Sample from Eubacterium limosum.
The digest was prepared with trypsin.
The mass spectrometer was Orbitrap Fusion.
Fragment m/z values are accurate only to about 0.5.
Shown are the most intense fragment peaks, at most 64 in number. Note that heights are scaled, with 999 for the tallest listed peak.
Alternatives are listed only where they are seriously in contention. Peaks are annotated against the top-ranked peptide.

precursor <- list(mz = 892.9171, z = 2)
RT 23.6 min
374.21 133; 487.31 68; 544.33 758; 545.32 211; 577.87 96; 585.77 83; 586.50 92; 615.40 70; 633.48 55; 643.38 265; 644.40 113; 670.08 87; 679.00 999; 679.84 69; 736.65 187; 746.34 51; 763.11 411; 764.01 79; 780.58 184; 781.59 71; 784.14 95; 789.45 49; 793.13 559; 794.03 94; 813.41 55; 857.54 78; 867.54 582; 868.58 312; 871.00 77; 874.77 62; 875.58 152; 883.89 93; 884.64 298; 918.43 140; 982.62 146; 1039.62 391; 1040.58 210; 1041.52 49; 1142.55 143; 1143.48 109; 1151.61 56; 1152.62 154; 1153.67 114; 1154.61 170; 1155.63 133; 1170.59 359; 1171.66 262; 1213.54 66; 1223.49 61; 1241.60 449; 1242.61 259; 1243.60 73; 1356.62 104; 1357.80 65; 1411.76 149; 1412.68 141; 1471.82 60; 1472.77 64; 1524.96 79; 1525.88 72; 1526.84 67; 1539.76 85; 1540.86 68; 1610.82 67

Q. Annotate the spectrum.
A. 374.21 is y3 | 487.31 is y4 | 544.33 is y5 | 643.38 is y6 | 780.58 is y7 | 867.54 is y8 | 982.62 is y9 | 1039.62 is y10 | 1170.59 is y11 | 585.77 is y11 2+ | 1356.62 is y13 | 679.00 is y13 2+ | 1471.82 is y14 | 736.65 is y14 2+ | 793.13 is y15 2+ | 857.54 is y16 2+ | 615.40 is b6 | 746.34 is b7 | 918.43 is b9 | 1142.55 is b11 | 1241.60 is b12 | 1411.76 is b14 | 1539.76 is b15 | 1610.82 is b16 | 1152.62 is y11-H2O | 670.08 is y13-H2O 2+ | 784.14 is y15-H2O 2+ | 1223.49 is b12-H2O | 1213.54 is a12 | 883.89 is precursor-H2O 2+ | 545.32 is y5 isotope | 644.40 is y6 isotope | 781.59 is y7 isotope | 868.58 is y8 isotope | 1040.58 is y10 isotope | 1143.48 is b11 isotope | 1171.66 is y11 isotope | 1242.61 is b12 isotope | 1357.80 is y13 isotope | 1412.68 is b14 isotope | 1472.77 is y14 isotope | 1540.86 is b15 isotope

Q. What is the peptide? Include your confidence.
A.
1) AEIDGEMGDSHVGLQAR, high

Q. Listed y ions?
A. y3, y4, y5, y6, y7, y8, y9, y10, y11, y13, y14, y15 and y16.

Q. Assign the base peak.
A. The ion observed at m/z 679.00 is y13 2+. It represents the last 13 residues (GEMGDSHVGLQAR), charge 2+.